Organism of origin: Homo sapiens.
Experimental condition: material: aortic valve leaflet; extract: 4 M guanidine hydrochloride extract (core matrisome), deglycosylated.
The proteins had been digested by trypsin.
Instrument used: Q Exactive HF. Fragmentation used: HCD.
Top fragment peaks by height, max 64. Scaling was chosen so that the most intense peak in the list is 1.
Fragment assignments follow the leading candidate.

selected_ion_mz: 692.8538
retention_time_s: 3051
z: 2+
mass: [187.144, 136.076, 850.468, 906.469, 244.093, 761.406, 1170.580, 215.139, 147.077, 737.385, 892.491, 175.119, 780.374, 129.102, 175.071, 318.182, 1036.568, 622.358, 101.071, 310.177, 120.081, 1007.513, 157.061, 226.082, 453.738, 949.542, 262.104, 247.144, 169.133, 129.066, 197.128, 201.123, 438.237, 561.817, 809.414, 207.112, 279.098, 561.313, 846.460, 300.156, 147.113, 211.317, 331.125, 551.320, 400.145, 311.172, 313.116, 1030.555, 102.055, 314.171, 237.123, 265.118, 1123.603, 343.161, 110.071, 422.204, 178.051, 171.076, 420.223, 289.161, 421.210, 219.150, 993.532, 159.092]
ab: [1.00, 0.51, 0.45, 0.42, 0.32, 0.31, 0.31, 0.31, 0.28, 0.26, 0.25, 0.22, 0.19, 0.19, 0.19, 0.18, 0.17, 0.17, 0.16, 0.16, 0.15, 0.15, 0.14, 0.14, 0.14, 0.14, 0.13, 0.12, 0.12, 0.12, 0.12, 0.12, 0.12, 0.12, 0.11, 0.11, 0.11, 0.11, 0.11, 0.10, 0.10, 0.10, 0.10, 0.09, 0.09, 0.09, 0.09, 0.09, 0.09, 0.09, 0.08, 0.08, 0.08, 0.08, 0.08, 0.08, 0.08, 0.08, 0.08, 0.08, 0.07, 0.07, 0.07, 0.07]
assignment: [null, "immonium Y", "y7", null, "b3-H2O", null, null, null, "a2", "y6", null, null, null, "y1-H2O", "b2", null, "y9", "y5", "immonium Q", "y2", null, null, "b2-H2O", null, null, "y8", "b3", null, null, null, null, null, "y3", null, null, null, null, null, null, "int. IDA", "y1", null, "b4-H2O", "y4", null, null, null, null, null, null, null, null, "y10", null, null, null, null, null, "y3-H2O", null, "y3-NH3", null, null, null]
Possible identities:
1. SSSSSVIDALQYK (prob. 99%)
PTMs: none; Formula: C59H97N15O23; Monoisotopic mass: 1383.6882 Da; Mass error: +3.5 ppm; Intensity explained: 38%; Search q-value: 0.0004; Measured neutral mass: 1383.693 Da; Termini: one end was not made by the enzyme; Order taken from the database: none